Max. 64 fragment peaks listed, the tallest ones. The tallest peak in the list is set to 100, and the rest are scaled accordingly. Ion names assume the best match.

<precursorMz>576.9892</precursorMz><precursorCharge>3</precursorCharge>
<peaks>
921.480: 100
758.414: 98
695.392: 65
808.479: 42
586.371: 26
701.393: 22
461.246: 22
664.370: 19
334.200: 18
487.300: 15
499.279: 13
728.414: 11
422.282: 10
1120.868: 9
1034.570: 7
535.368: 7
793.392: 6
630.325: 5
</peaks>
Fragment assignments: 461.246 y8++ | 487.300 y4 | 499.279 b4 | 586.371 y5 | 664.370 y12++ | 695.392 b6 | 701.393 y6 | 728.414 y13++ | 758.414 y7 | 808.479 b7 | 921.480 y8 | 1034.570 y9
Candidate: C(+71.04)VKPPVIYGDVSRPK - 0.75 or something else - 0.25
Precursor neutral mass: 1727.946 Da

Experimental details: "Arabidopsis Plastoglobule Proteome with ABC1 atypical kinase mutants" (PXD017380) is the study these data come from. The sample was sourced from Arabidopsis thaliana. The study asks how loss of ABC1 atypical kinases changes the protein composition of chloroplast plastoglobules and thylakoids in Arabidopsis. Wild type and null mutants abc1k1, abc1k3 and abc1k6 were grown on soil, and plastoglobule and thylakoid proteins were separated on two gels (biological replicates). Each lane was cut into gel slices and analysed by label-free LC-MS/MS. The sample was digested using trypsin. Instrument of acquisition: Q Exactive.